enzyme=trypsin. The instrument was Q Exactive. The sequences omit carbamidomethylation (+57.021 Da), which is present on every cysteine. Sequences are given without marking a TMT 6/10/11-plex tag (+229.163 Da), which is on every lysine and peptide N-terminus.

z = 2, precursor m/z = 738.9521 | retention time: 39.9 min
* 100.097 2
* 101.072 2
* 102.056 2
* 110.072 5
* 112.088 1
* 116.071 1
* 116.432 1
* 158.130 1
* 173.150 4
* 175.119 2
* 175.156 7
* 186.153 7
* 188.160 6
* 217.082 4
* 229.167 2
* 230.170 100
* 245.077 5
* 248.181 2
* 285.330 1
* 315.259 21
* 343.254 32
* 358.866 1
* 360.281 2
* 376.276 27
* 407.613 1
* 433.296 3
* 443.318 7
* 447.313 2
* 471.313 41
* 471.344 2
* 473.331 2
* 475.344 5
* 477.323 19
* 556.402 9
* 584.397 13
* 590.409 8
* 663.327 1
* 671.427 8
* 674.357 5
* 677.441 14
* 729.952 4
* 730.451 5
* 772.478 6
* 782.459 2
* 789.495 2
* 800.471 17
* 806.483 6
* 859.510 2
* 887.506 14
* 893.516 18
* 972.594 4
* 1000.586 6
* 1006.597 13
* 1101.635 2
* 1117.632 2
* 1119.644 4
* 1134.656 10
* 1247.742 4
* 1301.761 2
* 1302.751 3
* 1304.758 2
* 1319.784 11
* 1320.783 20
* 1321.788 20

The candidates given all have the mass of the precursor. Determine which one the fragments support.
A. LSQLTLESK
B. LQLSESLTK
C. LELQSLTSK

B (LQLSESLTK). Matched b and y ions by option: 7 for A, 16 for B and 6 for C.

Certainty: firm, 99%
Identified fragments: 101.072 [immonium Q]; 102.056 [immonium E]; 217.082 [internal SE]; 230.170 [intact tag]; 315.259 [a(1)]; 343.254 [b(1)]; 376.276 [y(1)]; 443.318 [a(2)]; 471.313 [b(2)]; 477.323 [y(2)]; 556.402 [a(3)]; 584.397 [b(3)]; 590.409 [y(3)]; 671.427 [b(4)]; 677.441 [y(4)]; 729.952 [p-H2O^2]; 730.451 [p-H2O^2+i]; 772.478 [a(5)]; 782.459 [b(5)-H2O]; 800.471 [b(5)]; 806.483 [y(5)]; 859.510 [a(6)]; 887.506 [b(6)]; 893.516 [y(6)]; 972.594 [a(7)]; 1000.586 [b(7)]; 1006.597 [y(7)]; 1101.635 [b(8)]; 1117.632 [y(8)-NH3]; 1134.656 [y(8)]